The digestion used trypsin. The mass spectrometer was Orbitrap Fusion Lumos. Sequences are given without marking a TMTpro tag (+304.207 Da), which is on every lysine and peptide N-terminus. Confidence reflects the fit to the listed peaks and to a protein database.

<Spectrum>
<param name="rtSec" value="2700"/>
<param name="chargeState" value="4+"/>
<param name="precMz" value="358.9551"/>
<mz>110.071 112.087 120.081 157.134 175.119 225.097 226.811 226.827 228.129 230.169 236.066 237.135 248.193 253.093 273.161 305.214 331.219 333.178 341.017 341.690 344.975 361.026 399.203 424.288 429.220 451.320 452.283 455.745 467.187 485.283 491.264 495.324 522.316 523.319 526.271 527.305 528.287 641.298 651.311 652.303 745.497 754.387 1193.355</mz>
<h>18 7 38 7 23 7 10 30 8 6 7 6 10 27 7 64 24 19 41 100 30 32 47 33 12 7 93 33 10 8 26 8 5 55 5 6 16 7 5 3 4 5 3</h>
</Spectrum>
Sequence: FAIDHVDRR, probability 99%
Chemical formula: C57[13C]7H102N18[15N]2O17
Observed mass: 1431.791 Da
Assignments: y5^2 at 341.690; b1 at 452.283; intact tag at 305.214; b2 at 523.319; y6^2 at 399.203; imm F at 120.081; y7^2 at 455.745; a1 at 424.288; DH internal at 253.093; y8^2 at 491.264; y2 at 331.219; y1 at 175.119; y5-NH3^2 at 333.178; imm H at 110.071; y4-NH3 at 528.287; y3-NH3 at 429.220; DHVD internal at 467.187; a2 at 495.324; y5^3 at 228.129; imm R-NH3 at 112.087; y4^2 at 273.161; DH-CO internal at 225.097; HV internal at 237.135; y4-H2O at 527.305